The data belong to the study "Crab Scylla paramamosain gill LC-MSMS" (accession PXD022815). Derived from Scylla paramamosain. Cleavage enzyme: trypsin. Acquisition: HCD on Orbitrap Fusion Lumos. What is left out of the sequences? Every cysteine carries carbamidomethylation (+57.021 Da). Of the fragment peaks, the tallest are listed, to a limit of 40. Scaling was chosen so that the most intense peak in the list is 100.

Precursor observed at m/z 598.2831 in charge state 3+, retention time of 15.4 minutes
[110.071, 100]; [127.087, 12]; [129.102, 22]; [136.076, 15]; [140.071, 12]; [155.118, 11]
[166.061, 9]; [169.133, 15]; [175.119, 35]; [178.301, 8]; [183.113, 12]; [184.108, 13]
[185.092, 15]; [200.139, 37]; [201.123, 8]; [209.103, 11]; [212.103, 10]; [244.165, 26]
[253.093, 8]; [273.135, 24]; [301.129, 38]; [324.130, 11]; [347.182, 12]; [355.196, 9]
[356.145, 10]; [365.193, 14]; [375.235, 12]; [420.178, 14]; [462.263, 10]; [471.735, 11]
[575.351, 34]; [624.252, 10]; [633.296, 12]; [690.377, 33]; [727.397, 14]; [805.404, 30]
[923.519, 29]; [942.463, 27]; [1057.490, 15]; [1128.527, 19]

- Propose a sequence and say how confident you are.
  {"NIHYHADHDDTVSIR": 0.99}

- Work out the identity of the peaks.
  175.12: y1 +R | 375.24: y3 +SI | 575.35: y5 +TV | 690.38: y6 +D | 805.40: y7 +D | 942.46: y8 +H | 471.74: y8++ | 1057.49: y9 +D | 1128.53: y10 +A | 633.30: y11++ +H | 365.19: b3 +NIH | 347.18: b3-H2O | 200.14: a2 | 183.11: int TV-H2O | 201.12: int TV | 209.10: int HA | 253.09: int DH | 273.14: int HY-CO | 301.13: int HY | 324.13: int HAD | 110.07: imm. H | 136.08: imm. Y

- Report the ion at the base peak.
  You are looking at imm. H at m/z 110.071, which corresponds to the immonium ion of histidine.

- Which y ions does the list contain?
  y1, y3, y5, y6, y7, y8, y9, y10 and y11.

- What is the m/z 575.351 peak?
  The annotation at m/z 575.351 is y5, which stands for the last 5 residues (TVSIR), charge 1+.